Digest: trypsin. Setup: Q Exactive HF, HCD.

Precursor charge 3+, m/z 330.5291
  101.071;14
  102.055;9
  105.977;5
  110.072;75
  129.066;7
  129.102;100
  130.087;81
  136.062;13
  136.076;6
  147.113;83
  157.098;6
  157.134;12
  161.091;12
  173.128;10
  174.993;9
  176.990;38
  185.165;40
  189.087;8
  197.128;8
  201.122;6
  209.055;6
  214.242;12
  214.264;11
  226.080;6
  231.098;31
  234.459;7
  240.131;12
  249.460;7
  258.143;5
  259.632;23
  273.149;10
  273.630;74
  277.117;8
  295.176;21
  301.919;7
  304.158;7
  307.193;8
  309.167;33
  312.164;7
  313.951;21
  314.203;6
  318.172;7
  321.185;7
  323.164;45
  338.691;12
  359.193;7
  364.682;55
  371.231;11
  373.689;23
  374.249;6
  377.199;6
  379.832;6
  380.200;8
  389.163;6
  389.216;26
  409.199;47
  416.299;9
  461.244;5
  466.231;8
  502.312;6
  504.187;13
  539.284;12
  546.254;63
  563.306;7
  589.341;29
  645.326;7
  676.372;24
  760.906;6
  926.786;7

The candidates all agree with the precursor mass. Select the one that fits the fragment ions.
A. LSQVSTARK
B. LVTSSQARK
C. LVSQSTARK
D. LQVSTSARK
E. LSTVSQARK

B. The b and y ions that match come to 3 for A, 9 for B, 3 for C, 2 for D and 6 for E.

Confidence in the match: near certain
Peaks accounted for: 101.07 [imm. Q]; 129.10 [y1-H2O]; 130.09 [y1-NH3]; 147.11 [y1]; 185.17 [a2]; 295.18 [y5²⁺]; 314.20 [b3]; 338.69 [y6²⁺]; 374.25 [y3]; 389.22 [y7²⁺]; 502.31 [y4]; 589.34 [y5]; 676.37 [y6]